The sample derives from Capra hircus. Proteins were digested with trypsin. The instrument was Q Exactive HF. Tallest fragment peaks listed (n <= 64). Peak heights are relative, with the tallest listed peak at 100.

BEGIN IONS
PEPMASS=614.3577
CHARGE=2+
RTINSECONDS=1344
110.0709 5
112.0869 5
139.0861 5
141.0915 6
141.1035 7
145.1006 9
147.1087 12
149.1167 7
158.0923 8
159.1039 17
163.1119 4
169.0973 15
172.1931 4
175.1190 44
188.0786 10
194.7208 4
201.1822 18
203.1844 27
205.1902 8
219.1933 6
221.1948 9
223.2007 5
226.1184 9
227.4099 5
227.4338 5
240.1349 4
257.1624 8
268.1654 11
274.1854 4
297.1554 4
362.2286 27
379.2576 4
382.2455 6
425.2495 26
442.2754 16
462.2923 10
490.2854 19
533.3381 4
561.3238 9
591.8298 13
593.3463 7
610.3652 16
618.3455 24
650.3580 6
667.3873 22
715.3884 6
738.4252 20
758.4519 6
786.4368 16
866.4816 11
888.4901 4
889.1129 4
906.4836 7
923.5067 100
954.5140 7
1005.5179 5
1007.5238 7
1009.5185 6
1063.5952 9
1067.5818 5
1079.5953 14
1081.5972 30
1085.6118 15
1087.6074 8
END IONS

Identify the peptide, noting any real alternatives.
(+304.21)-GQAGPAPAVR, probability 99%

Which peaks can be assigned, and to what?
  112.0869 imm. R-NH3
  158.0923 y1-NH3
  175.1190 y1
  226.1184 internal AGP
  240.1349 internal APA
  257.1624 y5 2+
  268.1654 internal PAV
  274.1854 y2
  297.1554 internal AGPA
  362.2286 b1
  425.2495 y4-NH3
  442.2754 y4
  462.2923 a2
  490.2854 b2
  533.3381 a3
  561.3238 b3
  593.3463 y6-NH3
  610.3652 y6
  618.3455 b4
  650.3580 y7-NH3
  667.3873 y7
  738.4252 y8
  786.4368 b6
  866.4816 y9
  954.5140 b8